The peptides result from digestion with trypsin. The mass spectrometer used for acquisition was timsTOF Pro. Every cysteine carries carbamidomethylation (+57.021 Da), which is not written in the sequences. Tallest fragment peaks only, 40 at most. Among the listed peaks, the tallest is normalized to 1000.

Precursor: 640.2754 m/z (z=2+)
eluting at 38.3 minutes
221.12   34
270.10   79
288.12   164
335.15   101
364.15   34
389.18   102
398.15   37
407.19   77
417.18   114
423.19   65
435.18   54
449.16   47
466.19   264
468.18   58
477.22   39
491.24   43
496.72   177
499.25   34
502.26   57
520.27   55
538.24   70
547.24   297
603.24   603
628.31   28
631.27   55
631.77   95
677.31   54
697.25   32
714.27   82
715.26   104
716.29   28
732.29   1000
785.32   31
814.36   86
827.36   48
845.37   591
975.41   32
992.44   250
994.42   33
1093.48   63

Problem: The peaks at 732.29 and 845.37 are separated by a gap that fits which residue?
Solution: The spacing of 113.08 matches leucine or isoleucine (L/I), whose residue mass is 113.08.

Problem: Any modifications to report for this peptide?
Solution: None.

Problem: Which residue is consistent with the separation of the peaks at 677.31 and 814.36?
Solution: A gap of 137.05 fits histidine (H), residue mass 137.06.

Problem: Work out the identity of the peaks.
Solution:
mz,ion
270.10,b_3-18
288.12,b_3
335.15,y_2
364.15,DTF internal
398.15,EHM internal
407.19,a_4
417.18,b_4-18
423.19,y_6^2
435.18,b_4
449.16,y_3-17
466.19,y_3
491.24,TFLE internal
496.72,y_7^2
538.24,y_8-18^2
547.24,y_8^2
603.24,y_4
631.27,precursor-18^2
677.31,b_6
714.27,y_5-18
715.26,y_5-17
732.29,y_5
814.36,b_7
827.36,y_6-18
845.37,y_6
975.41,y_7-17
992.44,y_7
1093.48,y_8

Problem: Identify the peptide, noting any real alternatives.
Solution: ADTFLEHMCR (99%)

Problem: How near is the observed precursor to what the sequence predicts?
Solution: From the calculated m/z, 640.2815, an error of -9.6 ppm follows.

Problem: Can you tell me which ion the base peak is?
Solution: What appears at m/z 732.29 is y_5, namely the last 5 residues (EHMCR), charge 1+.

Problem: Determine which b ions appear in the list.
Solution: b3, b4, b6 and b7.

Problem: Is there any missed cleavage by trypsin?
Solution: No site was missed.